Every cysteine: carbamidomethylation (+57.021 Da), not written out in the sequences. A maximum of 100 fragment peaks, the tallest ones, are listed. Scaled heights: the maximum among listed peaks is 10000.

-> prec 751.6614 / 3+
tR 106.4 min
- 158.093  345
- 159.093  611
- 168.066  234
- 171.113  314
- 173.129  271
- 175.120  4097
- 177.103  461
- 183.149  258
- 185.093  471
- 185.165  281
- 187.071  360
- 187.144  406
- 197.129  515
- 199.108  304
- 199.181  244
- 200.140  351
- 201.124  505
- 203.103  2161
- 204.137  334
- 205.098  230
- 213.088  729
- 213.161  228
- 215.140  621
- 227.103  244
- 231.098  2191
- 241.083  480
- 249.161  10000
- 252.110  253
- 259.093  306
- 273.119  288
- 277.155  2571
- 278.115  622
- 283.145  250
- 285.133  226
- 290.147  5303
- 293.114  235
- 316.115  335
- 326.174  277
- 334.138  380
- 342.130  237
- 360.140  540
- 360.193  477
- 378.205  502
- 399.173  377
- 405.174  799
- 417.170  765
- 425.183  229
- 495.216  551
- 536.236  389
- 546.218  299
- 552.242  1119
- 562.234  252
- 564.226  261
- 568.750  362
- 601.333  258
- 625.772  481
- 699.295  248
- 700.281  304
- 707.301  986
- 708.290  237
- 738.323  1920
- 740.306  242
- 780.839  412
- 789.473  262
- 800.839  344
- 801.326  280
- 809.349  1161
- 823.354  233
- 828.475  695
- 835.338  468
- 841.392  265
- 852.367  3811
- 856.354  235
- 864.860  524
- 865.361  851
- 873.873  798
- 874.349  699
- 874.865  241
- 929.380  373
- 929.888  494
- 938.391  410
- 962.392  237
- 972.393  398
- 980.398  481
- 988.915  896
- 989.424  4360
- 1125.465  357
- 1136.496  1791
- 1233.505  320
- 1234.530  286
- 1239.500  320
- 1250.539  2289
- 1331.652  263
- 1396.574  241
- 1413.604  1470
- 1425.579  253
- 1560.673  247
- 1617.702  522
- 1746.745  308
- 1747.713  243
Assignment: YLTEEGFYNFHNWFDDR - confident
Mods: none; Mass error: +1.1 ppm; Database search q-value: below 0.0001; From protein: Dolichyl-diphosphooligosaccharide--protein glycosyltransferase subunit STT3A (101737095, A0A8R2AGQ2); Position in protein: 64-80; Protein's organism: Bombyx mori; Stretches of unproven order: Y1-L2
Ions assigned: 175.120 y_1, 290.147 y_2, 405.174 y_3, 552.242 y_4, 738.323 y_5, 852.367 y_6, 989.424 y_7, 495.216 y_7++, 1136.496 y_8, 568.750 y_8++, 1250.539 y_9, 625.772 y_9++, 1413.604 y_10, 707.301 y_10++, 1560.673 y_11, 780.839 y_11++, 1617.702 y_12, 809.349 y_12++, 1746.745 y_13, 873.873 y_13++, 938.391 y_14++, 988.915 y_15++, 277.155 b_2, 378.205 b_3, 158.093 y_1-NH3, 273.119 y_2-NH3, 835.338 y_6-NH3, 972.393 y_7-NH3, 1233.505 y_9-NH3, 1396.574 y_10-NH3, 800.839 y_12-NH3++, 864.860 y_13-H2O++, 865.361 y_13-NH3++, 929.380 y_14-H2O++, 929.888 y_14-NH3++, 980.398 y_15-NH3++, 360.193 b_3-H2O, 249.161 a_2, 177.103 internal-GF-CO, 187.071 internal-EG, 187.144 internal-LT-CO, 197.129 internal-LT-H2O, 203.103 internal-TE-CO, 205.098 internal-GF, 213.088 internal-TE-H2O, 215.140 internal-LT, 231.098 internal-TE, 241.083 internal-EE-H2O, 252.110 internal-HN, 259.093 internal-EE, 278.115 internal-YN, 316.115 internal-EEG, 334.138 internal-EGF, 342.130 internal-TEE-H2O, 360.140 internal-TEE, 425.183 internal-FYN, 159.093 imm(W)

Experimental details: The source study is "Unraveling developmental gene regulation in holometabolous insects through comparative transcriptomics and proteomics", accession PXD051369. This sample is of Bombyx mori origin. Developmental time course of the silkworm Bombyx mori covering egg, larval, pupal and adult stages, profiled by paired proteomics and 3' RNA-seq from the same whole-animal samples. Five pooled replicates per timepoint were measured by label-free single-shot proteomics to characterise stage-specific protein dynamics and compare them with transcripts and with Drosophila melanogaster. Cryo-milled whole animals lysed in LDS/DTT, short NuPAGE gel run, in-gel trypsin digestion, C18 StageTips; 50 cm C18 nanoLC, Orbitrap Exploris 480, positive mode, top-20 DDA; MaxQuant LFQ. The sample: material: whole animal; time: pupa, day 3 post-pupation; stage: pupa. Digested with trypsin. Tandem mass spectra were obtained on Orbitrap Exploris 480 by means of HCD fragmentation.